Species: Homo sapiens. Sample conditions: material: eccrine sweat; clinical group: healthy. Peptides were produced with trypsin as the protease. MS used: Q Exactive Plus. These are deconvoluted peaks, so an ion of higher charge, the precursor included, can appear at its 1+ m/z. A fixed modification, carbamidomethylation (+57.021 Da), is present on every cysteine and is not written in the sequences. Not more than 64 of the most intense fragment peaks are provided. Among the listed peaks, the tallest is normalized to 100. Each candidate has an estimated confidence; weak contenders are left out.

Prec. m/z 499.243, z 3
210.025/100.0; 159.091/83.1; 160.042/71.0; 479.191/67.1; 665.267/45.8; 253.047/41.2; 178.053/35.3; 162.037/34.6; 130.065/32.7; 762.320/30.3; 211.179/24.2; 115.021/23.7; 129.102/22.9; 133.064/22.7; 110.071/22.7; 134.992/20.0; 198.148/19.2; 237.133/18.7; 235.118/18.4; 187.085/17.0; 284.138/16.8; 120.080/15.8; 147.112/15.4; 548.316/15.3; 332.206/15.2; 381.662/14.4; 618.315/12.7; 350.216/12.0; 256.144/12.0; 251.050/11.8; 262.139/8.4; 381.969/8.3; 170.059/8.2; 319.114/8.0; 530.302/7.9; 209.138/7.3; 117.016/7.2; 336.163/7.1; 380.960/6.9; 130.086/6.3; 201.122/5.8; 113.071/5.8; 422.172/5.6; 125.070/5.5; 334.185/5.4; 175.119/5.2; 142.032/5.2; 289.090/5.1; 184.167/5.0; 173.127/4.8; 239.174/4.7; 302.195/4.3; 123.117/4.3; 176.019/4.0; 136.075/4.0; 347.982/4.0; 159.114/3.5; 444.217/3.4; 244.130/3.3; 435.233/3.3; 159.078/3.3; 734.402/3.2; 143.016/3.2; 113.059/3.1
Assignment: TPHVLWPWGCDK, near certain, 99%
Modifications: only the fixed ones
Intensity explained: 35%
Cleavages seen: 9 of 11
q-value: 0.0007
Organism: Homo sapiens
Measured neutral mass: 1494.707 Da
Order not fixed by the main ion series: T1-H3
Ions assigned:
159.091 imm W
479.191 y(4)
665.267 y(5)
762.320 y(6)
129.102 y(1)-H2O
110.071 imm H
147.112 y(1)
548.316 b(5)
381.662 y(6)^2
350.216 int. HVL
262.139 y(2)
530.302 b(5)-H2O
336.163 b(3)
130.086 y(1)-NH3
422.172 y(3)
334.185 int. PHV
244.130 y(2)-H2O
435.233 b(4)
734.402 b(6)